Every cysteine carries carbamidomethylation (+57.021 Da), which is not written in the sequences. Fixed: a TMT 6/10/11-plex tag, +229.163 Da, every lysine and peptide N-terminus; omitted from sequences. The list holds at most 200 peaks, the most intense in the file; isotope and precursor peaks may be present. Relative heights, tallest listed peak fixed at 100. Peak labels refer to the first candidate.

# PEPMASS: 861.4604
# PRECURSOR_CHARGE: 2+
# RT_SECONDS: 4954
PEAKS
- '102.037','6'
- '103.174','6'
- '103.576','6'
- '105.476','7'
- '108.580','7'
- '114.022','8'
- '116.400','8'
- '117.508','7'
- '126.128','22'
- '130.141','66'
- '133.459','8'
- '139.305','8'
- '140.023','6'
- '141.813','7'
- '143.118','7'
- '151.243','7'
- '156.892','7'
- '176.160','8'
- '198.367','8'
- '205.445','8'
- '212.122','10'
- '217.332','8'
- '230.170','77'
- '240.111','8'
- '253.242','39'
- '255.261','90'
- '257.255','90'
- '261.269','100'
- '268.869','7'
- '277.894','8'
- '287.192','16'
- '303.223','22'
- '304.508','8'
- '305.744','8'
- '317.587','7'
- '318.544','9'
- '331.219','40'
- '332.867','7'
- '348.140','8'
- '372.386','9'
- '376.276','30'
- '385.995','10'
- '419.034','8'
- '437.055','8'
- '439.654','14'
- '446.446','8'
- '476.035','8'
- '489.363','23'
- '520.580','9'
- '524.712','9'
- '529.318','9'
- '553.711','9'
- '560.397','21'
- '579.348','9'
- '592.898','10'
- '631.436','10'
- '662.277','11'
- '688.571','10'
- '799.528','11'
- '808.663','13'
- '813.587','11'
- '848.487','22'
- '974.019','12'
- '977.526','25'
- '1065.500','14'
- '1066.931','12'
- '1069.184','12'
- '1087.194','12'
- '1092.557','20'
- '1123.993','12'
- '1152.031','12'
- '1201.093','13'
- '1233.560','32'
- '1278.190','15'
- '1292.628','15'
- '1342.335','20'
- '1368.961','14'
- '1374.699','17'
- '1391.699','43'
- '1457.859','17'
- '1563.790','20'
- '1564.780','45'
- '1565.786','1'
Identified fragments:
y1 +K: 376.276
y2 +I: 489.363
y3 +A: 560.397
y4 +A: 631.436
y6 +GC: 848.487
y7 +E: 977.526
y8 +D: 1092.557
y11 +PTT: 1391.699
b1 +T: 331.219
b3 +PT: 529.318
b10: 1233.560
a1: 303.223
tag ion: 230.170
tag reporter: 126.128
tag reporter: 130.141
Rank 1: TPTTDEGCAAIK 99%
Elemental formula: C67[13C]8H126N16[15N]2O25S | Precursor mass error: -0.5 ppm | Backbone bonds with an ion: 9 of 11 | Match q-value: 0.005 | Measured neutral mass: 1720.906 Da | Cleavage: one end was not made by the enzyme | Residues whose order the peaks leave open: P2-T3, G7-C8

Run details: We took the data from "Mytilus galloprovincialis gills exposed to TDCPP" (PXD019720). The analysed material came from Mytilus galloprovincialis. Sample conditions: run type: fraction series; material: gills; mixed conditions: control, solvent control (acetone) and TDCPP 10 µg/L at 7 and 28 days; extract: high pH reversed-phase peptide fraction; fraction: fraction 3. Digestion enzyme: trypsin. Instrument for these spectra: LTQ Orbitrap Elite.